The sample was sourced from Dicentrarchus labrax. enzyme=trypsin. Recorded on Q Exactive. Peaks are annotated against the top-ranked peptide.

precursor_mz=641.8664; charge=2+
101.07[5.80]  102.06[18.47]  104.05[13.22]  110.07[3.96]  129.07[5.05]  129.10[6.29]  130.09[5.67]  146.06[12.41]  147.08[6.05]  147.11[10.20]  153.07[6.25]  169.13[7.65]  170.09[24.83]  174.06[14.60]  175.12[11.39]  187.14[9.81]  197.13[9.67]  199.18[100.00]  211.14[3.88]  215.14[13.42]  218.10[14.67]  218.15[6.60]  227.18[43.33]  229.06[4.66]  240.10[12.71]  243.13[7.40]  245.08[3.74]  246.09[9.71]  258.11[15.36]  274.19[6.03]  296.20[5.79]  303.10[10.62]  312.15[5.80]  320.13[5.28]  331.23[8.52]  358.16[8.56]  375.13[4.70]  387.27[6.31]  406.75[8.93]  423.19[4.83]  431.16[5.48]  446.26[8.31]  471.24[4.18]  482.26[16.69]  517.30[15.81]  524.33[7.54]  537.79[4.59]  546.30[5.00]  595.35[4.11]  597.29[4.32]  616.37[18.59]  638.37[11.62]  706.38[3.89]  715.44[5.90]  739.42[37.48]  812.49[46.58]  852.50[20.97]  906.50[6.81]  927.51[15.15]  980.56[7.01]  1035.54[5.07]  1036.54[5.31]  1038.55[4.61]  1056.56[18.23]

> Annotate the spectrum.
102.06	imm E
129.10	y1-H2O
130.09	y1-NH3
147.11	y1
169.13	internal PV-CO
197.13	internal PV
199.18	a2
215.14	internal LE-CO
218.15	y2
227.18	b2
243.13	internal LE
245.08	internal ED
296.20	internal PVV
312.15	internal DPV
331.23	y3
358.16	internal LED
406.75	y8++
446.26	y4
471.24	b4
482.26	internal PVVAD
517.30	y5
595.35	internal PVVADI
616.37	y6
715.44	y7
812.49	y8
927.51	y9
1038.55	y10-H2O
1056.56	y10

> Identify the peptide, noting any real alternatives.
LLEDPVVADIAK
How sure: 99%
Alternative assignments: -

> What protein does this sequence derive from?
alcohol dehydrogenase (NADP(+)) (zgc:56622, A0A8P4G0F5), residues 205 to 216.

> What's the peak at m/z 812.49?
m/z 812.49, ion y8, the last 8 residues (PVVADIAK), charge 1+.

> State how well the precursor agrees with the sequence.
That is an error of +0.2 ppm, since the calculated m/z is 641.8663.

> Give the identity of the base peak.
The signal at m/z 199.18 corresponds to a2, namely the first 2 residues (LL), charge 1+, minus CO.